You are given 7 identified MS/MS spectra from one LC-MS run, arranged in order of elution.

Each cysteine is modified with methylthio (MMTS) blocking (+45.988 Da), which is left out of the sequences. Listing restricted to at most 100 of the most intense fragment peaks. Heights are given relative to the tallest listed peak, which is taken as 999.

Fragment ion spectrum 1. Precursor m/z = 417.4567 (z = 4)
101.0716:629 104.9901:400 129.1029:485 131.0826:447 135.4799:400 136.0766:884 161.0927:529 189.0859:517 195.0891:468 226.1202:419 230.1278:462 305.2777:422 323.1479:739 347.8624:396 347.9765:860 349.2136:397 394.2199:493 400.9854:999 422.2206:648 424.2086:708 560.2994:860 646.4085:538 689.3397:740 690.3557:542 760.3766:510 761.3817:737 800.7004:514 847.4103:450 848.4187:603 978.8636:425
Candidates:
1. GHAGVQGNVSAETHFR, confident, 99%
Chemical formula: C70H107N25O23
Matched intensity: 39%
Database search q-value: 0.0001
Protein's organism: Saccharomyces cerevisiae
Identified fragments: {"560.2994": "y4", "689.3397": "y5", "323.1479": "b4", "424.2086": "y7^2", "422.2206": "b5", "101.0716": "immonium Q", "760.3766": "y6", "394.2199": "a5", "195.0891": "b2", "230.1278": "y3^2", "847.4103": "y7"}

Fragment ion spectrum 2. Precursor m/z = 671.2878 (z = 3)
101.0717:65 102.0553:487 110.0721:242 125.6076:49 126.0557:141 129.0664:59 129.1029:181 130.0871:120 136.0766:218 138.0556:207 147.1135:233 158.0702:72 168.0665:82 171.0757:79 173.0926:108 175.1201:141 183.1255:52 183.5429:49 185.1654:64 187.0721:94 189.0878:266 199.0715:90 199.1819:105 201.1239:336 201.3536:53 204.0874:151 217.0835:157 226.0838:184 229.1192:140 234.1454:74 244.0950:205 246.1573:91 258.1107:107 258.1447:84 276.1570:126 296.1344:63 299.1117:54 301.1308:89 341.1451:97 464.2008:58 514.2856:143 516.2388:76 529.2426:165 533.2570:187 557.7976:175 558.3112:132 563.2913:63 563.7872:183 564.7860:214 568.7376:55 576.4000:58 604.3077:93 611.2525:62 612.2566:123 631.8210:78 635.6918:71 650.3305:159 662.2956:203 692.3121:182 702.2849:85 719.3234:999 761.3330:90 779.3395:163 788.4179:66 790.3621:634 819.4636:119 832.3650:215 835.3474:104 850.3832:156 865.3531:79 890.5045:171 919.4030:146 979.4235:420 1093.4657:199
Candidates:
1. DIYHYSAENEAGEQEEK, confident, 99%
Chemical formula: C85H122N22O35
Matched intensity: 59%
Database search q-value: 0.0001
Protein's organism: Saccharomyces cerevisiae
Identified fragments: {"719.3234": "y6", "790.3621": "y7", "102.0553": "immonium E", "979.4235": "b8", "201.1239": "a2", "110.0721": "immonium H", "147.1135": "y1", "136.0766": "immonium Y", "832.3650": "b7-H2O", "244.0950": "int(EN)", "662.2956": "y5", "1093.4657": "b9", "533.2570": "y4", "226.0838": "int(EN-H2O)", "692.3121": "b5", "129.1029": "y1-H2O", "529.2426": "b4", "779.3395": "b6", "850.3832": "b7", "919.4030": "y8", "229.1192": "b2", "276.1570": "y2", "130.0871": "y1-NH3", "258.1107": "int(EQ)", "187.0721": "int(GE)", "761.3330": "b6-H2O", "301.1308": "int(YH)", "258.1447": "y2-H2O", "101.0717": "immonium Q", "129.0664": "int(AG)"}

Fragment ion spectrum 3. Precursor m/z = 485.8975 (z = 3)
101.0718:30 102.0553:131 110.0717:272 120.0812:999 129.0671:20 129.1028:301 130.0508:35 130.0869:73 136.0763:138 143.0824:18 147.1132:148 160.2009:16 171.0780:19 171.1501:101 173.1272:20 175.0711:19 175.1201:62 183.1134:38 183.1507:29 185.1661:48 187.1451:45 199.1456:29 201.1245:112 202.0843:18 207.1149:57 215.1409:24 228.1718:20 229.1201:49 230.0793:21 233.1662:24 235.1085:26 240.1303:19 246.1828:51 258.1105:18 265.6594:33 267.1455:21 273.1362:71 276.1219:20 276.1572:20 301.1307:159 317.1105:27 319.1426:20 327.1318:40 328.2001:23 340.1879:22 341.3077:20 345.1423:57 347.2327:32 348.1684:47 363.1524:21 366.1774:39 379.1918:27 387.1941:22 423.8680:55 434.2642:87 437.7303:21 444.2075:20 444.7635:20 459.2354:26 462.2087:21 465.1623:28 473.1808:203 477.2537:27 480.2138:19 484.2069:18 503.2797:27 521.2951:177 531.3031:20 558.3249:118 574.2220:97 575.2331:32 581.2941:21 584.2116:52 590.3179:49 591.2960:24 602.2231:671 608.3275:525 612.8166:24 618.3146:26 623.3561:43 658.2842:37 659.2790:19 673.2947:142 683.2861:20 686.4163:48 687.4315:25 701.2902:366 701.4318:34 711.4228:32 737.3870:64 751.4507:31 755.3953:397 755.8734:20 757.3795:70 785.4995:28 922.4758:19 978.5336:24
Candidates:
1. HYGDEVFSSSTVK, confident, 99%
Chemical formula: C64H94N16O23
Matched intensity: 74%
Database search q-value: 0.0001
Protein's organism: Saccharomyces cerevisiae
Identified fragments: {"120.0812": "immonium F", "602.2231": "b5", "608.3275": "y6", "755.3953": "y7", "701.2902": "b6", "129.1028": "y1-H2O", "110.0717": "immonium H", "473.1808": "b4", "521.2951": "y5", "301.1307": "b2", "147.1132": "y1", "673.2947": "a6", "136.0763": "immonium Y", "102.0553": "immonium E", "201.1245": "int(TV)", "434.2642": "y4", "130.0869": "y1-NH3", "273.1362": "a2", "737.3870": "y7-H2O", "207.1149": "int(FS-CO)", "584.2116": "b5-H2O", "246.1828": "y2", "590.3179": "y6-H2O", "229.1201": "int(EV)", "183.1134": "int(TV-H2O)", "347.2327": "y3", "465.1623": "int(YGDE)", "503.2797": "y5-H2O", "235.1085": "int(FS)", "591.2960": "y6-NH3", "363.1524": "int(SSST)", "228.1718": "y2-H2O", "276.1219": "int(SST)", "683.2861": "b6-H2O", "173.1272": "int(TV-CO)", "175.0711": "int(SS)", "258.1105": "int(SST-H2O)"}

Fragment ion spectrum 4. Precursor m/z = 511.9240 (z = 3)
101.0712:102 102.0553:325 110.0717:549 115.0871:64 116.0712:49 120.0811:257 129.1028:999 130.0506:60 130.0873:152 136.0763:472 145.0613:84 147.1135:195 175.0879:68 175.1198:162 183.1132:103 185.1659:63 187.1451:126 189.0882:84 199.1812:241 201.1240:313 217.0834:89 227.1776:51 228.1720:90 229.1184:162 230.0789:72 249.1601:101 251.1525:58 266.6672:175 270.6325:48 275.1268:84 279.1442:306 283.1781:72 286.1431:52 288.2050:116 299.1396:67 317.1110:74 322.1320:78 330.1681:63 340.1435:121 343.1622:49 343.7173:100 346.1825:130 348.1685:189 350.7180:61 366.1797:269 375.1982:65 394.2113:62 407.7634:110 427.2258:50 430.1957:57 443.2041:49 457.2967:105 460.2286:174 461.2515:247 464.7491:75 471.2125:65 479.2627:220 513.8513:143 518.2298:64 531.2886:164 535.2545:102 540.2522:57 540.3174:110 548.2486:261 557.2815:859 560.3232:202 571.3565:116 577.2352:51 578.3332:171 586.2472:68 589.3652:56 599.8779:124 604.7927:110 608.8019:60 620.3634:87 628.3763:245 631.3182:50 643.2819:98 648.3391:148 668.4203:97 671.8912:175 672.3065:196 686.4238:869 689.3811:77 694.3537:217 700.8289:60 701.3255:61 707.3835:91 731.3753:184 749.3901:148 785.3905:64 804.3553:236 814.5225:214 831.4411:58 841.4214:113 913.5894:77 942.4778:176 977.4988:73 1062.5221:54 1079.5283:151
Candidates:
1. KYDQLTIDPNGNR, probable, 90%
Chemical formula: C65H104N20O23
Matched intensity: 23%
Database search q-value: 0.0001
Protein's organism: Saccharomyces cerevisiae
Identified fragments: {"557.2815": "y5", "136.0763": "immonium Y", "279.1442": "y5^2", "672.3065": "y6", "731.3753": "b6-H2O", "460.2286": "y4", "175.1198": "y1", "648.3391": "b5", "749.3901": "b6", "346.1825": "y3", "535.2545": "b4", "101.0712": "immonium Q", "977.4988": "b8", "375.1982": "b6^2", "518.2298": "b4-NH3", "785.3905": "y7", "330.1681": "int(TID)", "540.2522": "y5-NH3", "443.2041": "y4-NH3", "270.6325": "y5-NH3^2"}

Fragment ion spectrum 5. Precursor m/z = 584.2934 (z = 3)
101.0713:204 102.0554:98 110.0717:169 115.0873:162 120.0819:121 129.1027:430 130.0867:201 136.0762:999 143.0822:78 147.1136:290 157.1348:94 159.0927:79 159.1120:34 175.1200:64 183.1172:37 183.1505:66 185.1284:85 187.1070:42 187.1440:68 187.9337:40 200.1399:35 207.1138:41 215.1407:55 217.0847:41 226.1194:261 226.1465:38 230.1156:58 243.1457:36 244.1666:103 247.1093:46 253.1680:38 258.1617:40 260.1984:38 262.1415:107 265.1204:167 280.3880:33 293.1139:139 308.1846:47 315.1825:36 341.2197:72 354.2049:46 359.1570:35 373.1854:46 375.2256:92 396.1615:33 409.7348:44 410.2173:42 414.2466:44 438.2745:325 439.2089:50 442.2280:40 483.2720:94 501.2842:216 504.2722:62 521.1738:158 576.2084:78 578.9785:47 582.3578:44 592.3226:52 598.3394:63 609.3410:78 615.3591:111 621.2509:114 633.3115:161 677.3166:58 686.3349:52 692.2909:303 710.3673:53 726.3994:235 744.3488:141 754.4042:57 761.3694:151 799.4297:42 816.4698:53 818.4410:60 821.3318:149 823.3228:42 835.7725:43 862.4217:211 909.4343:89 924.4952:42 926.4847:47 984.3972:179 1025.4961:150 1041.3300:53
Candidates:
1. KWVSPQYTQEEIDK, confident, 99%
Chemical formula: C79H119N19O26
Matched intensity: 45%
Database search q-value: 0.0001
Protein's organism: Saccharomyces cerevisiae
Identified fragments: {"136.0762": "immonium Y", "129.1027": "y1-H2O", "147.1136": "y1", "726.3994": "b6", "501.2842": "b4", "862.4217": "y7", "101.0713": "immonium Q", "130.0867": "y1-NH3", "633.3115": "y5", "761.3694": "y6", "1025.4961": "y8", "744.3488": "y6-NH3", "262.1415": "y2", "102.0554": "immonium E", "483.2720": "b4-H2O", "375.2256": "y3", "159.0927": "immonium W", "598.3394": "b5", "504.2722": "y4", "414.2466": "b3", "315.1825": "b2", "359.1570": "int(TQE)"}

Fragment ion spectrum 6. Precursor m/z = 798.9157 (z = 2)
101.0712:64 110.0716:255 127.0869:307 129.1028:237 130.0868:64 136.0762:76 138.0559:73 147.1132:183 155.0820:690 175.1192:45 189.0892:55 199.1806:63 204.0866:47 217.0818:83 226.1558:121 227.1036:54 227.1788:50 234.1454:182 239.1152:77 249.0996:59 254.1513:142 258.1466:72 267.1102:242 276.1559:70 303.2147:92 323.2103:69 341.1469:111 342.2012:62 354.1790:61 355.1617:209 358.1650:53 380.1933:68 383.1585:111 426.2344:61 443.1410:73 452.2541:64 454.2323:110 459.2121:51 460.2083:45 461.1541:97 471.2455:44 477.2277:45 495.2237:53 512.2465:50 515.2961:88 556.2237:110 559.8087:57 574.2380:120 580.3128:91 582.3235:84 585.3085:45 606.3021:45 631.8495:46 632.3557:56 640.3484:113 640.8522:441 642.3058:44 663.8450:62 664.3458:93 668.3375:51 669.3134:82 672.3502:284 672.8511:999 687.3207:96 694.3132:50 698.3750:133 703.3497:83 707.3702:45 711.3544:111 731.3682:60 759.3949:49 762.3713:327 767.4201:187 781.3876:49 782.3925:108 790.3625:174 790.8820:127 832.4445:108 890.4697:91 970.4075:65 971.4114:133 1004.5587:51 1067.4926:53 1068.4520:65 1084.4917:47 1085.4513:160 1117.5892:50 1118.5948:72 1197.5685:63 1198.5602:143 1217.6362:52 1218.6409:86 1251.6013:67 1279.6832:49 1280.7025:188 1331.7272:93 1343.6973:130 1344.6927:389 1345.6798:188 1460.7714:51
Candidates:
1. GPVPENLKPLM[Oxidation]EEK, confident, 99%
Chemical formula: C70H117N17O23S
Matched intensity: 29%
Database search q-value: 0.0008
Protein's organism: Saccharomyces cerevisiae
Identified fragments: {"155.0820": "b2", "762.3713": "y6", "127.0869": "a2", "672.3502": "y11^2", "129.1028": "y1-H2O", "147.1132": "y1", "254.1513": "b3", "698.3750": "y6-CH4SO", "1343.6973": "y11", "226.1558": "a3", "640.3484": "y11-CH4SO^2", "341.1469": "int(PEN)", "454.2323": "int(PENL)", "890.4697": "y7", "582.3235": "int(PENLK)", "258.1466": "y2-H2O", "276.1559": "y2", "130.0868": "y1-NH3", "1117.5892": "y9", "707.3702": "b7"}

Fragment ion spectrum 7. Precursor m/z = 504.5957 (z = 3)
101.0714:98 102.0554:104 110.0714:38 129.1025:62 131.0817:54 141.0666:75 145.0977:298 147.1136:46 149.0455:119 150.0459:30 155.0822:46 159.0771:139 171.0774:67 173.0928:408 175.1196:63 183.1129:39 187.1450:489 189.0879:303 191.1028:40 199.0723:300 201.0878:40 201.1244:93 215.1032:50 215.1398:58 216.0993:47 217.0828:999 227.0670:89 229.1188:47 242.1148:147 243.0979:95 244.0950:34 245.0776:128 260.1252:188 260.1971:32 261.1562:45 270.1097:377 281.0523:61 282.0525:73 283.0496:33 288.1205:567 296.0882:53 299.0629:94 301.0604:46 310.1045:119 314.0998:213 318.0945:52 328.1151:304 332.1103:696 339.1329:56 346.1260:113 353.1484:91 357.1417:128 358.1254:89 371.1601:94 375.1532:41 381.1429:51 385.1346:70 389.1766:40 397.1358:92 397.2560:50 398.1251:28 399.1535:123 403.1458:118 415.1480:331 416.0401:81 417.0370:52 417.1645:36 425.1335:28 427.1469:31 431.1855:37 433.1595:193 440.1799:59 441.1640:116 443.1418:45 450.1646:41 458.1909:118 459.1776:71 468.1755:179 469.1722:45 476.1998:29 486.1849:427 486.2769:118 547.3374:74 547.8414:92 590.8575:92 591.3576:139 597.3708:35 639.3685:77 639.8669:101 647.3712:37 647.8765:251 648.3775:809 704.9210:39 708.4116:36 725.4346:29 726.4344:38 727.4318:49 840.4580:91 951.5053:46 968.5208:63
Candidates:
1. LDSDIQDQSIHLK, probable, 90%
Chemical formula: C64H106N18O24
Matched intensity: 6%
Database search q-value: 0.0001
Protein's organism: Saccharomyces cerevisiae
Identified fragments: {"101.0714": "immonium Q", "201.1244": "a2", "840.4580": "y7", "968.5208": "y8", "129.1025": "y1-H2O", "397.2560": "y3", "229.1188": "b2", "147.1136": "y1", "951.5053": "y8-NH3", "110.0714": "immonium H", "431.1855": "b4", "708.4116": "y6-NH3", "597.3708": "y5", "260.1971": "y2", "725.4346": "y6"}

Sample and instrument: The analysed material came from Saccharomyces cerevisiae. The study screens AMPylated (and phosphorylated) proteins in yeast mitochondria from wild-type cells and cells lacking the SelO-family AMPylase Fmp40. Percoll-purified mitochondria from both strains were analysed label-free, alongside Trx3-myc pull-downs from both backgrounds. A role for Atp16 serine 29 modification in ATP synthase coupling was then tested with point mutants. Percoll-gradient purified mitochondria from YPGlyA-grown cells, guanidine lysis, acetone precipitation, tryptic digestion; Evosep One with Orbitrap Exploris 480, DDA positive mode; searches include phosphoadenosine (HKSTY) and phosphorylation variable modifications. Sample details: material: mitochondria; method: Orbitrap Exploris 480, DDA positive mode. The digest was prepared with trypsin.